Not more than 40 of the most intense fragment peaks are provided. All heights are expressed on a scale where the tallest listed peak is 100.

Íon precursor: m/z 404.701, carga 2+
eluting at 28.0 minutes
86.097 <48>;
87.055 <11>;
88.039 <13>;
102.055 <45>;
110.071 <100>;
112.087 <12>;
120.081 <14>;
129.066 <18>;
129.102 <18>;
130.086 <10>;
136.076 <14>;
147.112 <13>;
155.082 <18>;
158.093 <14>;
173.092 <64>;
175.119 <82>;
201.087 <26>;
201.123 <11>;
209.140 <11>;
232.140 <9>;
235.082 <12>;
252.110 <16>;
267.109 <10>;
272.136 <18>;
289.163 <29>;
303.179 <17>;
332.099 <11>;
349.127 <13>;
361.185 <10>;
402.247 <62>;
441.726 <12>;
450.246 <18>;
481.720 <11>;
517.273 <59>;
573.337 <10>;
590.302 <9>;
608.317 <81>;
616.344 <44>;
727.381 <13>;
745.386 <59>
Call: AEGTFAGR (0.99)
Formula: C34H53N11O12; Calculated monoisotopic mass: 807.3875 Da; Intensity explained: 37%; Backbone bonds with an ion: 5 of 7; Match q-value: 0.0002; Protein: Cytochrome c oxidase subunit (101739128, A0A8R2AN01); Neutral mass: 807.387 Da; Order not shown by the fragments: A1-E2, G3-T4
Peak annotations: 102.06 is imm. E, 112.09 is imm. R-NH3, 120.08 is imm. F, 158.09 is y1-NH3, 173.09 is a2, 175.12 is y1, 201.09 is b2, 232.14 is y2, 303.18 is y3, 450.25 is y4, 590.30 is y6-H2O, 608.32 is y6
Probable co-eluting peptide: TNNHEVDLNR, charge 3, m/z 404.53; its peaks: 289.16 is y2, 402.25 is y3, 517.27 is y4, 616.34 is y5, 745.39 is y6

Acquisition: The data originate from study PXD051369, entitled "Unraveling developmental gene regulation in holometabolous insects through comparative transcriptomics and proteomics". The analysed material came from Bombyx mori. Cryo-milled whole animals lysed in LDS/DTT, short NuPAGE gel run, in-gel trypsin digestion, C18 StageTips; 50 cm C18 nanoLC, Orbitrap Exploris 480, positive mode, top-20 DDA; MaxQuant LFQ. Conditions of this sample: material: whole animal; time: egg, freshly laid (white); stage: egg. For digestion, trypsin was used. Setup: Orbitrap Exploris 480, HCD.